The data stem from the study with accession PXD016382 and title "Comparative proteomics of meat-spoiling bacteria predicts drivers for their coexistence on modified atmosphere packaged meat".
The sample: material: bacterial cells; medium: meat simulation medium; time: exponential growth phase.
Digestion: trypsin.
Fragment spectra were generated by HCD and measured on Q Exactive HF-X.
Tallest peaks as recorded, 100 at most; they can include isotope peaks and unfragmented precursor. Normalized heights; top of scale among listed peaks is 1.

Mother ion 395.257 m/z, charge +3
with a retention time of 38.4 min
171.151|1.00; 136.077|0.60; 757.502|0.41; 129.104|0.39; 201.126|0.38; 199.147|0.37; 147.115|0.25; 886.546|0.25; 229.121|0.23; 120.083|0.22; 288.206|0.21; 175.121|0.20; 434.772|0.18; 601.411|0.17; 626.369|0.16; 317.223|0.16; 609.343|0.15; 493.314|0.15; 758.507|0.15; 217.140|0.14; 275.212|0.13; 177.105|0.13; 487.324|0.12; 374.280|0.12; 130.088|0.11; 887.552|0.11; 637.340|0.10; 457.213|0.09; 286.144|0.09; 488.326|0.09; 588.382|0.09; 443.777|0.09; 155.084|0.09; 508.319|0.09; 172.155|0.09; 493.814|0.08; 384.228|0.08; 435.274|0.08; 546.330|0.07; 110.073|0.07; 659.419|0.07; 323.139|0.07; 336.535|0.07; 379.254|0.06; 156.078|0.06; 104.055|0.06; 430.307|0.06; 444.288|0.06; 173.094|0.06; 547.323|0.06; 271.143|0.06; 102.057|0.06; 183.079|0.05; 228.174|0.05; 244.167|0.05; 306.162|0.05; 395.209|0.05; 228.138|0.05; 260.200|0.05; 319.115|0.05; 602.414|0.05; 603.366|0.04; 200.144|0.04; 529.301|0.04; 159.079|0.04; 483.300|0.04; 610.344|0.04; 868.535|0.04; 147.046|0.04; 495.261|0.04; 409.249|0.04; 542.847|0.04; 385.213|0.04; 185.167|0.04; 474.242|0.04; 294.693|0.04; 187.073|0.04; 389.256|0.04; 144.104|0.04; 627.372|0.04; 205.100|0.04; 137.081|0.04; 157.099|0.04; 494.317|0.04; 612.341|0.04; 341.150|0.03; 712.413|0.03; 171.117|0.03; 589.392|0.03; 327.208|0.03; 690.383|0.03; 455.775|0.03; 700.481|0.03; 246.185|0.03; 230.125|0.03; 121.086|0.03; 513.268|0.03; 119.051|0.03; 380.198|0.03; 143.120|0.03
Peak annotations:
y1 147.115
y2 275.212
y3 374.280
y5 601.411
y6 700.481
y7 757.502
y7²⁺ 379.254
y8 886.546
y8²⁺ 443.777
y9²⁺ 493.314
y10²⁺ 542.847
b2 199.147
y1-H2O 129.104
y1-NH3 130.088
y8-H2O 868.535
y8-H2O²⁺ 434.772
b4-H2O 409.249
a2 171.151
prec-H2O³⁺ 389.256
int GVN 271.143
int VEG 286.144
int VNI 327.208
int GVNI 384.228
int VVEG 385.213
Imm-E 102.057
a2 iso1 172.155
y8-H2O²⁺ iso1 435.274
y9²⁺ iso1 493.814
y9²⁺ iso2 494.317
y5 iso1 602.414
y7 iso1 758.507
y8 iso1 887.552
Best candidate: VVVEGVNIVKK (very strong)
Modified residues: none
Chemical formula: C54H98N14O15
Monoisotopic mass: 1182.7336 Da
Explained intensity: 47%
Bonds covered: 9 of 10
Protein's organism: Leuconostoc gelidum
Measured neutral mass: 1182.749 Da
Residues whose order the peaks leave open: N7-I8